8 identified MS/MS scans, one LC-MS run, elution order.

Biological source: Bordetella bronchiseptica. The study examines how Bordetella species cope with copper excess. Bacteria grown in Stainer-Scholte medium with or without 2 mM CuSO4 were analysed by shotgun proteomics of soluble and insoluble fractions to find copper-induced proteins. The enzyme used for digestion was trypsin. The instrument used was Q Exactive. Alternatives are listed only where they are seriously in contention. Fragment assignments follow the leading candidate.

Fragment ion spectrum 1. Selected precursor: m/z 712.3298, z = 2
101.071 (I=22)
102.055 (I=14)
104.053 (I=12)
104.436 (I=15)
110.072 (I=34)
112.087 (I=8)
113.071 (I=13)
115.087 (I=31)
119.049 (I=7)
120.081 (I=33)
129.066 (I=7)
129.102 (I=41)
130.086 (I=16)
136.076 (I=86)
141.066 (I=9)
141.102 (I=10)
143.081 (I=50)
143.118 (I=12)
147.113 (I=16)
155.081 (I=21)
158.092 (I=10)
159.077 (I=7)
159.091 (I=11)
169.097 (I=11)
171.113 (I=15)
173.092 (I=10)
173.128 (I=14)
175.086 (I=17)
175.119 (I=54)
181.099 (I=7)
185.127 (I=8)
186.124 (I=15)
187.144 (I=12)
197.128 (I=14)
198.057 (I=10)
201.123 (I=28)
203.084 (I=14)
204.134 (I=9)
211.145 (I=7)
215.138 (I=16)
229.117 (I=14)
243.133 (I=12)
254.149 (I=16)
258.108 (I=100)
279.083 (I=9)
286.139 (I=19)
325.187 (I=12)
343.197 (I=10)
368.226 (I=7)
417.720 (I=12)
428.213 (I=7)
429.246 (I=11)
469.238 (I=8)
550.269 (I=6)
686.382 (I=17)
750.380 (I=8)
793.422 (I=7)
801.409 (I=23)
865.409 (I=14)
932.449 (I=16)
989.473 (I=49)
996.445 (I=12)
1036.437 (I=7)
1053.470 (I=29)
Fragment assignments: 102.055 = Imm-E | 104.053 = Imm-M | 112.087 = Imm-R-NH3 | 115.087 = a2 | 143.081 = b2 | 158.092 = y1-NH3 | 175.119 = y1 | 258.108 = b3 | 286.139 = internal DLG | 428.213 = b5 | 550.269 = y4 | 686.382 = y6-CH4SO | 750.380 = y6 | 801.409 = y7-CH4SO | 865.409 = y7 | 932.449 = y8-CH4SO | 989.473 = y9-CH4SO | 996.445 = y8 | 1036.437 = y9-NH3 | 1053.470 = y9
Assignment: AADLGMDTVM[Oxidation]VER - 99%
Molecular formula: C57H98N16O22S2 | Monoisotopic mass: 1422.6483 Da | Precursor mass error: -2.3 ppm | Observed mass: 1422.645 Da | Order not fixed by the main ion series: T8-V9, M10-E12

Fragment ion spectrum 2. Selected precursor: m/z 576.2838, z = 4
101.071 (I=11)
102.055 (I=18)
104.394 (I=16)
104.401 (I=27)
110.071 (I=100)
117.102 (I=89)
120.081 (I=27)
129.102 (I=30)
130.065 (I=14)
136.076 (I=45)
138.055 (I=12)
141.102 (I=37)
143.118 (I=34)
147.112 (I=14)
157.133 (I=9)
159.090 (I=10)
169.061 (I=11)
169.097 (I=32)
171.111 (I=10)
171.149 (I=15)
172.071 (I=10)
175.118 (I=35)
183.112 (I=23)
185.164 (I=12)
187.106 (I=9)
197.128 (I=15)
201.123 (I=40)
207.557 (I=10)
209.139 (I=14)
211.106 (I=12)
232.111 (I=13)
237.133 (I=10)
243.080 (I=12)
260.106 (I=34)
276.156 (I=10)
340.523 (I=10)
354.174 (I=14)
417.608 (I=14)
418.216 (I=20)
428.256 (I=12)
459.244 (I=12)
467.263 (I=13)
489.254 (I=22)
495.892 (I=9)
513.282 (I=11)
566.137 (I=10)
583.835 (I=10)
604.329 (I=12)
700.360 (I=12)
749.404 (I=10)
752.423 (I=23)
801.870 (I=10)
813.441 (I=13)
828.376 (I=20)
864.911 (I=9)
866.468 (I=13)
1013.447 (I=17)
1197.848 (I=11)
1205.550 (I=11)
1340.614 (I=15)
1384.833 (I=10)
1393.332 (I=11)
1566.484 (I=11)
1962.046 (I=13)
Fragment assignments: 110.071 = Imm-H | 159.090 = Imm-W | 175.118 = y1 | 232.111 = a2 | 260.106 = b2 | 354.174 = internal PAAN | 418.216 = y3 | 489.254 = y4 | 828.376 = y7 | 1013.447 = y9 | 1340.614 = y12
Assignment: VC[Carbamidomethyl]PAANIHVVDINADSHAGWR - 90%
Molecular formula: C99H152N32O30S | Monoisotopic mass: 2301.1073 Da | Precursor mass error: -0.5 ppm | Observed mass: 2301.106 Da | Order not fixed by the main ion series: V1-C2, P3-V9, V10-I12, N13-A14, D15-H17, G19-W20

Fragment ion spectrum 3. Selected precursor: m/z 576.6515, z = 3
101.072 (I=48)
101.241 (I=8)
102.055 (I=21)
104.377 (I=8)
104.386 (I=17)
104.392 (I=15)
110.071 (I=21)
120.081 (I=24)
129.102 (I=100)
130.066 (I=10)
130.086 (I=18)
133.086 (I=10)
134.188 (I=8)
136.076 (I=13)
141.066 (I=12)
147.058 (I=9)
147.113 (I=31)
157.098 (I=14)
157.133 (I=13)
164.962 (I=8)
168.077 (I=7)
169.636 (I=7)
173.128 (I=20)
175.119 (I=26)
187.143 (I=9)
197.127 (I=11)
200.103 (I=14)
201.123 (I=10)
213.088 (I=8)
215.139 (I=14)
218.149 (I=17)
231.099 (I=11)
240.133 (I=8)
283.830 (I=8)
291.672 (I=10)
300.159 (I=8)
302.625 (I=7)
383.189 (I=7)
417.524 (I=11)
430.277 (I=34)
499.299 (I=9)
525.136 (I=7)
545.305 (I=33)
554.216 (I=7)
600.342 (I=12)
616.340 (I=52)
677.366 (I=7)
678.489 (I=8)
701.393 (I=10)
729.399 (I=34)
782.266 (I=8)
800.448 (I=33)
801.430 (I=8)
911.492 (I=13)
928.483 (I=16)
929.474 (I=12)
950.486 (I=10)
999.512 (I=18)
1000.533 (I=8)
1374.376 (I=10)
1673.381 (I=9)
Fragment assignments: 101.072 = Imm-Q | 102.055 = Imm-E | 175.119 = y1 | 291.672 = b5-H2O++ | 300.159 = y6-NH3++ | 430.277 = y4 | 499.299 = b4 | 545.305 = y5 | 600.342 = b5 | 616.340 = y6 | 911.492 = y9-NH3 | 928.483 = b8 | 999.512 = b9
Assignment: RTLQTEAQAIADLAAR - 99%
Molecular formula: C72H126N24O25 | Monoisotopic mass: 1726.9326 Da | Precursor mass error: +0.0 ppm | Observed mass: 1726.933 Da | Order not fixed by the main ion series: R1-Q4, E6-Q8, L13-A15

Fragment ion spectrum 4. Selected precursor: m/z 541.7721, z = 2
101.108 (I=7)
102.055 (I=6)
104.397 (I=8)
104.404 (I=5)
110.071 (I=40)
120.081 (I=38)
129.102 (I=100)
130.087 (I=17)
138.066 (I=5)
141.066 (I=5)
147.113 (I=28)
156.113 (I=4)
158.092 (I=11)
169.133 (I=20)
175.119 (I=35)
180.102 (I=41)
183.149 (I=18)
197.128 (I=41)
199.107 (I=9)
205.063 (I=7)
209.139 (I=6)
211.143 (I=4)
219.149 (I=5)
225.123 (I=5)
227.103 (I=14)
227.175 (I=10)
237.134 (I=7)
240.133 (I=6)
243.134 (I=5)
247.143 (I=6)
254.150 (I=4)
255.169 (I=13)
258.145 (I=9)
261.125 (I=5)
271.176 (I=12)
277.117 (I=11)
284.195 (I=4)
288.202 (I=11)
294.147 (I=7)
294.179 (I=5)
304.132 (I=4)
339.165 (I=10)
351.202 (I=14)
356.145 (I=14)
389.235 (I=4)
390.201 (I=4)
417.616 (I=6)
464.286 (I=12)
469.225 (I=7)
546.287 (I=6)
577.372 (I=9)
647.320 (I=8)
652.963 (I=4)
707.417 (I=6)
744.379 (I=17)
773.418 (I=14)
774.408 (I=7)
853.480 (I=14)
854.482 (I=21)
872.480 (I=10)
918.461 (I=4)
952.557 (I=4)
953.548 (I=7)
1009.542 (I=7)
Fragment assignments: 101.108 = Imm-K | 102.055 = Imm-E | 129.102 = y1-H2O | 130.087 = y1-NH3 | 147.113 = y1 | 197.128 = a2 | 225.123 = b2 | 258.145 = y2-H2O | 339.165 = b3 | 389.235 = y3 | 647.320 = y5 | 744.379 = y6
Assignment: [Gln->pyro-Glu]-QLNPEELEK - 99%
Molecular formula: C47H75N11O18 | Monoisotopic mass: 1081.5292 Da | Precursor mass error: +0.5 ppm | Observed mass: 1081.530 Da | Order not fixed by the main ion series: Q1-L2, L7-E8
Apparently also in the isolation window: KVFELLGFK [z=2] - 294.179 = y2 | 351.202 = y3 | 464.286 = y4 | 577.372 = y5 | 853.480 = y7

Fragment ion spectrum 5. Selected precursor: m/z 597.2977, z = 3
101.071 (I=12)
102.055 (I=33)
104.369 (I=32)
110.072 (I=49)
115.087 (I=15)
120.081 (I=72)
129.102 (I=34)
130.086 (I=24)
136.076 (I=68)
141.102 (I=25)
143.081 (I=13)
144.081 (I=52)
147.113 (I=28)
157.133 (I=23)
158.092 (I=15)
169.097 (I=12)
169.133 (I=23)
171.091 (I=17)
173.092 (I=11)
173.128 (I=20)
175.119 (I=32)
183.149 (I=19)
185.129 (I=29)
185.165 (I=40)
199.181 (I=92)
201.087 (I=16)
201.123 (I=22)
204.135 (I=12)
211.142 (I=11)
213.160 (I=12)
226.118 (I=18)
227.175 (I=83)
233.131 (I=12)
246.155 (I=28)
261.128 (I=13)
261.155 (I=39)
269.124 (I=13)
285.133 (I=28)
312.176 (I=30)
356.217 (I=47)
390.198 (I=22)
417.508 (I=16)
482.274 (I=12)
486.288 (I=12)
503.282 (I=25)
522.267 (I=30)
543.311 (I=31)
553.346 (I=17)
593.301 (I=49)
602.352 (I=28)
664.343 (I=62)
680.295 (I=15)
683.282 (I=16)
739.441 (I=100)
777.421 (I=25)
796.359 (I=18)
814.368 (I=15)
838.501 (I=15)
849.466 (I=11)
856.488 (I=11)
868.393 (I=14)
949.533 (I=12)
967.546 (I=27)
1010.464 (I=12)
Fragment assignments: 102.055 = a1 | 110.072 = Imm-H | 120.081 = Imm-F | 129.102 = y1-H2O | 130.086 = y1-NH3 | 147.113 = y1 | 204.135 = y2 | 261.155 = y3 | 390.198 = y4 | 503.282 = y5 | 602.352 = y6 | 683.282 = b6-H2O | 796.359 = b7-H2O | 814.368 = b7
Assignment: EEFHASILNM[Oxidation]VIEGGK - 90%
Molecular formula: C78H124N20O26S | Monoisotopic mass: 1788.8716 Da | Precursor mass error: -0.2 ppm | Observed mass: 1788.871 Da | Order not fixed by the main ion series: E1-I7, L8-M10
Apparently also in the isolation window: FHSPQAAEAALAAFEAR [z=3] - 175.119 = y1 | 246.155 = y2 | 285.133 = b2 | 522.267 = y4 | 593.301 = y5 | 664.343 = y6 | 777.421 = y7 | 868.393 = b8 | 1010.464 = b10

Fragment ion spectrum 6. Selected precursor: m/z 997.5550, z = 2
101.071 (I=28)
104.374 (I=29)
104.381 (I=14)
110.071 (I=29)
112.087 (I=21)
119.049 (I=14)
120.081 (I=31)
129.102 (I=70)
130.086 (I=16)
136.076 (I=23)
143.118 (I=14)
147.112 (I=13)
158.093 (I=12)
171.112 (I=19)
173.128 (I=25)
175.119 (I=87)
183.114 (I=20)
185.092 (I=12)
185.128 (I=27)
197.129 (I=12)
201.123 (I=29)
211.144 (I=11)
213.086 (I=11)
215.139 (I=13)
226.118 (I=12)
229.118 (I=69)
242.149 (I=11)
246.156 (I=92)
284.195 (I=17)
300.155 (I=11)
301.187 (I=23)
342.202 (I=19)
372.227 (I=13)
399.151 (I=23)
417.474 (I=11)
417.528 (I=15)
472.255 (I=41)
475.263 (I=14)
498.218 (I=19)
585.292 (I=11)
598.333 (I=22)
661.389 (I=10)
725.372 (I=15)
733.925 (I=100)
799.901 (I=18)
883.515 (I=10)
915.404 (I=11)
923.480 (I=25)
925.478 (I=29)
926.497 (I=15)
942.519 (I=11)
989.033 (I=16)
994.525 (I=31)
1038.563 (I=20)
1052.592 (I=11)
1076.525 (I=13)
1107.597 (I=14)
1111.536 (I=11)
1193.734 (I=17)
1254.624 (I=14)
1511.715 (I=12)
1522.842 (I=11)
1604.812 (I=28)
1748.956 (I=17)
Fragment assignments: 101.071 = Imm-Q | 112.087 = Imm-R-NH3 | 143.118 = internal GI-CO | 158.093 = y1-NH3 | 171.112 = internal GI | 175.119 = y1 | 185.128 = internal IA | 197.129 = internal IT-H2O | 201.123 = a2 | 215.139 = internal IT | 229.118 = b2 | 242.149 = internal IQ | 246.156 = y2 | 300.155 = internal IAD | 342.202 = b3 | 472.255 = y4 | 585.292 = b6 | 725.372 = y6-NH3 | 733.925 = y13++ | 883.515 = y16++ | 925.478 = y8-NH3 | 942.519 = y8 | 989.033 = parent-NH3++ | 1038.563 = y9-NH3 | 1052.592 = b10 | 1522.842 = b14 | 1748.956 = b16
Assignment: VEIADGIQIITVNRPEAR - 90%
Molecular formula: C86H148N26O28 | Monoisotopic mass: 1993.0956 Da | Precursor mass error: -0.1 ppm | Observed mass: 1993.095 Da | Order not fixed by the main ion series: V1-E2, A4-D5, I7-I10, T11-R14, P15-E16

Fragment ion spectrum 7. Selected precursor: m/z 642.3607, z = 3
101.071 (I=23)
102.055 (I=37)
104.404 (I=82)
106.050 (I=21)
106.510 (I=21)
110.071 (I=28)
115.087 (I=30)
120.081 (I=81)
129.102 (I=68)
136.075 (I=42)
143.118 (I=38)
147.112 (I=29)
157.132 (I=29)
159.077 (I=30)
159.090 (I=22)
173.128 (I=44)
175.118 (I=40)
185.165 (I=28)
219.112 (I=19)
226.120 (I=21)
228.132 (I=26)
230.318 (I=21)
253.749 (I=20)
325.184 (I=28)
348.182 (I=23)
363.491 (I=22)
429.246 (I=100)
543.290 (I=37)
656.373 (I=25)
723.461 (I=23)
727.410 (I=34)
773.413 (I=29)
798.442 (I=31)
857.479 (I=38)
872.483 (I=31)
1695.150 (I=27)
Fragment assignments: 101.071 = Imm-Q | 102.055 = Imm-E | 129.102 = y1-H2O | 147.112 = y1 | 429.246 = y4 | 543.290 = y5 | 656.373 = y6 | 727.410 = y7 | 798.442 = y8
Assignment: KLVSIADEISAAALNPQGK - 90%
Molecular formula: C84H145N23O28 | Monoisotopic mass: 1924.0629 Da | Precursor mass error: -1.4 ppm | Observed mass: 1924.060 Da | Order not fixed by the main ion series: K1-A11, P16-G18

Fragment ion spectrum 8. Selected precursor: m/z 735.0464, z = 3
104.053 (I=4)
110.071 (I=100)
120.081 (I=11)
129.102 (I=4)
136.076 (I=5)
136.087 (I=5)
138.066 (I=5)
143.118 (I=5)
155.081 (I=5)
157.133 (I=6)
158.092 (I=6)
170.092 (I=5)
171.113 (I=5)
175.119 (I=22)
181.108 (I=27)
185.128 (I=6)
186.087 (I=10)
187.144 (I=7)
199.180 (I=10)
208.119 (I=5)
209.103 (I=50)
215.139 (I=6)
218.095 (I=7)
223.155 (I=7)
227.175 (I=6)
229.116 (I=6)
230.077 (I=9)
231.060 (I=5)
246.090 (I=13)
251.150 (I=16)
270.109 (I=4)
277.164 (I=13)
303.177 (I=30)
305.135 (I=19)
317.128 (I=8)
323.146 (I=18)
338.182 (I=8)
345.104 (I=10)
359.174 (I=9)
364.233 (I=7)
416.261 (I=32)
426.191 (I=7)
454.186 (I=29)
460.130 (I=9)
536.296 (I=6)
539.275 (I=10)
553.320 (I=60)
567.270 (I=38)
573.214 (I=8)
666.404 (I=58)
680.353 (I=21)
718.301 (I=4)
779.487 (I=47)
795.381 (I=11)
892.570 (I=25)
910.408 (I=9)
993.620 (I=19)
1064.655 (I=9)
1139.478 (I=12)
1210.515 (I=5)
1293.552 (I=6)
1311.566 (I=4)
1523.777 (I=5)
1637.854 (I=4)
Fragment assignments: 104.053 = Imm-M | 110.071 = Imm-H | 143.118 = internal LG-CO | 158.092 = y1-NH3 | 171.113 = internal LG | 175.119 = y1 | 181.108 = a2 | 186.087 = internal AN | 187.144 = internal TL-CO | 199.180 = internal IL-CO | 209.103 = b2 | 215.139 = internal TL | 218.095 = internal NM-CO | 223.155 = internal LH-CO | 227.175 = internal IL | 229.116 = internal LD | 230.077 = internal DGG | 231.060 = internal DD | 246.090 = internal NM | 251.150 = internal LH | 277.164 = y5++ | 303.177 = y3 | 305.135 = b3-H2O | 317.128 = internal ANM | 323.146 = b3 | 345.104 = internal DDGG | 359.174 = internal NMI | 364.233 = internal LLH | 416.261 = y4 | 426.191 = a4 | 454.186 = b4 | 536.296 = y5-NH3 | 539.275 = a5 | 553.320 = y5 | 567.270 = b5 | 666.404 = y6 | 680.353 = b6 | 779.487 = y7 | 795.381 = b7 | 892.570 = y8 | 910.408 = b8 | 993.620 = y9 | 1064.655 = y10 | 1139.478 = b11 | 1210.515 = b12 | 1293.552 = b13-H2O | 1311.566 = b13 | 1523.777 = y15
Assignment: HANMILDDGGDATLLLHLGAR - 99%
Molecular formula: C94H155N29O30S | Monoisotopic mass: 2202.1215 Da | Precursor mass error: -1.9 ppm | Observed mass: 2202.117 Da | Order not fixed by the main ion series: H1-A2, G9-D11, G19-A20